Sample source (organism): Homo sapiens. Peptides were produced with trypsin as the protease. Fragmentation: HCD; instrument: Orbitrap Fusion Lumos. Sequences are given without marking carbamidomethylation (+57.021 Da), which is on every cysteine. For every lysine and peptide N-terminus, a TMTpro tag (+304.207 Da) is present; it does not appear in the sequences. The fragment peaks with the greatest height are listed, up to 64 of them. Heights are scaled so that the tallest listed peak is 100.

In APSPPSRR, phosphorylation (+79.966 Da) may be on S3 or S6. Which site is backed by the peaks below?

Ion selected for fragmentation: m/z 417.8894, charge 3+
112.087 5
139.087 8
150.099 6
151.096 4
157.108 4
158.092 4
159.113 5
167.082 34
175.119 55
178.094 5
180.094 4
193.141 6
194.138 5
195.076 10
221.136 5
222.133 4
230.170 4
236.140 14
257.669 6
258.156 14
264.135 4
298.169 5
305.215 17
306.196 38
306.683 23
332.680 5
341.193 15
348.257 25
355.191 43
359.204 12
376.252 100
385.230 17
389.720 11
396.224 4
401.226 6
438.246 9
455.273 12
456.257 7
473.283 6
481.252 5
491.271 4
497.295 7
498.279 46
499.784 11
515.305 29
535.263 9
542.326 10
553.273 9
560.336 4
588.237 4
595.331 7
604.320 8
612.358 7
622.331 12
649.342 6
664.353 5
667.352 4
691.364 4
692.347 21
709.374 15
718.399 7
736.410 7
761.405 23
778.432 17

S3 fits y4++ at 258.156, y5++ at 306.683 and y4 at 515.305; the alternative, S6, fails to. The site is S3: APS(ph)PPSRR.

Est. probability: 99%
Assigned peaks:
m/z 112.087: imm(R-NH3)
m/z 157.108: y1-H2O
m/z 158.092: y1-NH3
m/z 175.119: y1
m/z 258.156: y4++
m/z 298.169: y5-NH3++
m/z 305.215: tag ion
m/z 306.683: y5++
m/z 341.193: y6-H3PO4++
m/z 348.257: a1
m/z 376.252: b1
m/z 385.230: precursor-H3PO4+++
m/z 389.720: y7-H3PO4++
m/z 401.226: y3-NH3
m/z 438.246: internal PPSR
m/z 497.295: y4-H2O
m/z 498.279: y4-NH3
m/z 515.305: y4
m/z 542.326: b3-H3PO4
m/z 595.331: y5-NH3
m/z 612.358: y5
m/z 778.432: y7-H3PO4